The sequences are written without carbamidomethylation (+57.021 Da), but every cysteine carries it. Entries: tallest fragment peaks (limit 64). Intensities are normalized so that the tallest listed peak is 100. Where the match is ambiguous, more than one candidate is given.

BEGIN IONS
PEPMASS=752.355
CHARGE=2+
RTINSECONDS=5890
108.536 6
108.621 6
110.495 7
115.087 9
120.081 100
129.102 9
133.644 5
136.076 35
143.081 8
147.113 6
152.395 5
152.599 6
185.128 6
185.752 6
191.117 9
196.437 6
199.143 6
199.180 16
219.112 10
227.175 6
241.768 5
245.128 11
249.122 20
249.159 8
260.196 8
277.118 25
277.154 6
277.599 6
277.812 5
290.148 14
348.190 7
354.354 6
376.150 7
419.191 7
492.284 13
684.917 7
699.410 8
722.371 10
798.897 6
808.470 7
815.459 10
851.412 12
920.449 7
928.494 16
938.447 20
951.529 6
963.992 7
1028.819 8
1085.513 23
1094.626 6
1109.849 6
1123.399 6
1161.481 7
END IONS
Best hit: AAFEFSETETMLK
Probability correct: 99%
Could also be: none close
Molecular formula: C67H102N14O23S; Monoisotopic mass: 1502.6963 Da; Share of listed intensity explained: 52%; Cleavages seen: 9 of 12; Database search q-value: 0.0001
Ion assignments:
a2: 115.087
immonium F: 120.081
y1-H2O: 129.102
b2: 143.081
y1: 147.113
internal-AF-CO: 191.117
internal-AF: 219.112
internal-FE-CO: 249.122
y2: 260.196
internal-FE: 277.118
b3: 290.148
b4: 419.191
y4: 492.284
y6: 722.371
y7: 851.412
y8: 938.447
y9: 1085.513

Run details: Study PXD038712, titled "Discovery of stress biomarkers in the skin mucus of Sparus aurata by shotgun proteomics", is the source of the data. The biological material was derived from Sparus aurata. Sample conditions: material: skin mucus; treatment: hypoxia. The enzyme used for digestion was trypsin. Source instrument: Q Exactive.